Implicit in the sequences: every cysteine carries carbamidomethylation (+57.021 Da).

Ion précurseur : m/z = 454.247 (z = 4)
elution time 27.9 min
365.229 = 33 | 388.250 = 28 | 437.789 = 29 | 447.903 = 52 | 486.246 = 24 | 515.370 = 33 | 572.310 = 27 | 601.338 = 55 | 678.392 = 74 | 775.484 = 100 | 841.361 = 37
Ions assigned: 515.370 is y4 | 775.484 is y6 | 388.250 is y6++ | 437.789 is y7++ | 601.338 is y10++ | 572.310 is y14+++
Peptide matches:
  VYVNHPDDVPYKVIR [0.90]
Modifications: none
Formula: C84H128N22O23
Monoisotopic mass: 1812.9523 Da
Order not fixed by the main ion series: Y2-H5, P6-D8, P10-Y11, K12-R15

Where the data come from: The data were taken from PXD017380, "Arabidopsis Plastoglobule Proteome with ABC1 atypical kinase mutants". The sample under study is from Arabidopsis thaliana. Sample conditions: strain: Col-0; time: 2.5 weeks growth; medium: soil, 16 hour photoperiod. Proteolysis: trypsin. Run on Q Exactive.